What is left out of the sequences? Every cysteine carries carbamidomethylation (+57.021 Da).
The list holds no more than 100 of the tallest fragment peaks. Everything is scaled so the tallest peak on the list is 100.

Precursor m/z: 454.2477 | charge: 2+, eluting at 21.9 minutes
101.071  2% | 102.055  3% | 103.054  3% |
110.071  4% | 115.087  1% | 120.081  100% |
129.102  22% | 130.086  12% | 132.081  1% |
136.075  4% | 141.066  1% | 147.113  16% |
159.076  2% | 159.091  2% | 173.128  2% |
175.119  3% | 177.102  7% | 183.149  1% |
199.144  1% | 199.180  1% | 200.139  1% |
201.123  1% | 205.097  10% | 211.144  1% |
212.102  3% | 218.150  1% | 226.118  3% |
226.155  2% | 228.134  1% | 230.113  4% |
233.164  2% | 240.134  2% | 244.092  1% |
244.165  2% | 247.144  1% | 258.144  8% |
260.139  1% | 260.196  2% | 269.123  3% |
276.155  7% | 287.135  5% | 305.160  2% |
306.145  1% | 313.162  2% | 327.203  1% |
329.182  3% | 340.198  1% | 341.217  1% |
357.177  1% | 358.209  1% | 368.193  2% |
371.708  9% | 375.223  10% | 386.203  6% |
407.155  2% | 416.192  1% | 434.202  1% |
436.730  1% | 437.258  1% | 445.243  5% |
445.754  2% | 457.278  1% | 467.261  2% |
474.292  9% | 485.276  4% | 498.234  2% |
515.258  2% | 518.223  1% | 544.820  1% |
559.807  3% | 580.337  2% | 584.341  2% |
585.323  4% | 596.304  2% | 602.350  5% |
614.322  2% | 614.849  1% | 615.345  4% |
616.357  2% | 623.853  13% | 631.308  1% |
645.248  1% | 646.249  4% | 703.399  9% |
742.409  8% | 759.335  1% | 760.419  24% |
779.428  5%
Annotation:
y1	147.113
y2	276.155
y3	375.223
y4	474.292
y5	602.350
y6	703.399
y7	760.419
b2	205.097
b3	306.145
b4	434.202
y1-18	129.102
y1-17	130.086
y2-18	258.144
y5-18	584.341
y5-17	585.323
y7-18	742.409
y7-18(2+)	371.708
b4-18	416.192
b5-18	515.258
a2	177.102
precursor-18(2+)	445.243
int(GT-18)	141.066
int(GT)	159.076
int(VV)	199.144
int(QV-28)	200.139
int(TQ-18)	212.102
int(QV)	228.134
int(TQ)	230.113
int(GTQ-18)	269.123
int(GTQ)	287.135
int(QVV)	327.203
int(TQV)	329.182
int(GTQV)	386.203
Q immonium	101.071
E immonium	102.055
F immonium	120.081
Best candidate: FGTQVVEK
Assignment confidence: confident
Alternatives: n/a
PTMs: none | Formula: C41H66N10O13 | Calculated mass: 906.4811 Da | Precursor error: -0.3 ppm | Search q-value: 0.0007 | Termini: one end was not made by the enzyme | Order not fixed by the main ion series: none

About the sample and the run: Species in the dataset: Homo sapiens and Mycobacterium tuberculosis H37Rv. Experimental condition: material: exhaled breath condensate; extract: total protein, trypsin digest. Protease used: trypsin. The experiment used Q Exactive HF-X as its mass spectrometer.